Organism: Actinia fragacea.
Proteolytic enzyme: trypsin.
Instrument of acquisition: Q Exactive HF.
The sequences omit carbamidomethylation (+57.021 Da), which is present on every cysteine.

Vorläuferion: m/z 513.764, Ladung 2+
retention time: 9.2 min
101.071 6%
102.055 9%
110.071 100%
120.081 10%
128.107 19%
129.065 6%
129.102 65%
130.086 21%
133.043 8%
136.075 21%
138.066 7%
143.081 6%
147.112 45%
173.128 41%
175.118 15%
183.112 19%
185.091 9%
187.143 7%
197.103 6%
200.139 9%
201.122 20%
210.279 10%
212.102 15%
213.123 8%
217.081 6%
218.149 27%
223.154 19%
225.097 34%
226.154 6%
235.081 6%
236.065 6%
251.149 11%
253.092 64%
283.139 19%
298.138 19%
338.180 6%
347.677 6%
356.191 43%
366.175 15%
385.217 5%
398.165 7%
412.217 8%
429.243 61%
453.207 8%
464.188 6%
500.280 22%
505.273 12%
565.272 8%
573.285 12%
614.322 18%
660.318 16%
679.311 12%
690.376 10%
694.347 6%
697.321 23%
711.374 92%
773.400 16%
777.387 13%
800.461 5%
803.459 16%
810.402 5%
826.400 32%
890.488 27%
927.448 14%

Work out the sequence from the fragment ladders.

Precursor m/z 513.764 at 2+ works out to 1025.513 Da neutral mass.

The y ladder begins at 19.018 (water plus a proton) and is read from the C-terminus:
y1 147.112: +128.094 = K
y2 218.149: +71.037 = A
y4 429.243: +211.094 = possibly N + P
y5 500.280: +71.037 = A
y6 614.322: +114.042 = N
y7 711.374: +97.052 = P
y8 826.400: +115.026 = D
y9 927.448: +101.048 = T
From the last y ion to the intact peptide (MH+): 99.07 = V

Reading, N- to C-terminus: VTDPNA[211.094 Da]AK (unresolved stretches are given as masses).

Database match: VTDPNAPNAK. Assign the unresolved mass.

211.094: PN, 211.096 by calculation
The whole peptide comes to 1025.514 Da, against 1025.513 measured.

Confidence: 99%
Peak annotations:
147.112	y1+
218.149	y2+
429.243	y4+
500.280	y5+
614.322	y6+
711.374	y7+
356.191	y7++
826.400	y8+
927.448	y9+
201.122	b2+
129.102	y1-H2O+
130.086	y1-NH3+
200.139	y2-H2O+
412.217	y4-NH3+
694.347	y7-NH3+
347.677	y7-NH3++
183.112	b2-H2O+
298.138	b3-H2O+
173.128	a2+
212.102	int PN
217.081	int TD
283.139	int PNA
398.165	int DPNA
565.272	int PNAPNA